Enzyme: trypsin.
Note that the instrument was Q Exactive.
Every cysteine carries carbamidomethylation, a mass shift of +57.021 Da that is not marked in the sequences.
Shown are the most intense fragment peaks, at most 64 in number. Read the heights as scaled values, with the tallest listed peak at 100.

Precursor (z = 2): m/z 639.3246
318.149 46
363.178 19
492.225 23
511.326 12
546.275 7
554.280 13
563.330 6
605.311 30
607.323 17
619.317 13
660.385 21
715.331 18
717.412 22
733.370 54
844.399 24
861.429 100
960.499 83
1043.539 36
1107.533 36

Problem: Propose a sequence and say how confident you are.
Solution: AVM[+15.9949]VQQIEGMR
Certainty: 99%

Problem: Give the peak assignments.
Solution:
  363.18 y3
  492.23 y4
  605.31 y5
  733.37 y6
  861.43 y7
  960.50 y8
  1107.53 y9
  318.15 b3
  844.40 y7-NH3
  1043.54 y9-CH4SO
  607.32 parent-CH4SO(2+)

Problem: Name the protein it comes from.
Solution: Photosynthetic NDH subunit of subcomplex B 4, chloroplastic (PNSB4, Q8RXS1), residues 66 to 76; it is shared, with other genes numbering 2.

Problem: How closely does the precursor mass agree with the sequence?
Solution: Calc. m/z 639.3207, error +6.2 ppm.

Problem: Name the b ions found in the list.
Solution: b3.

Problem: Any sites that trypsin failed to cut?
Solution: The peptide contains none.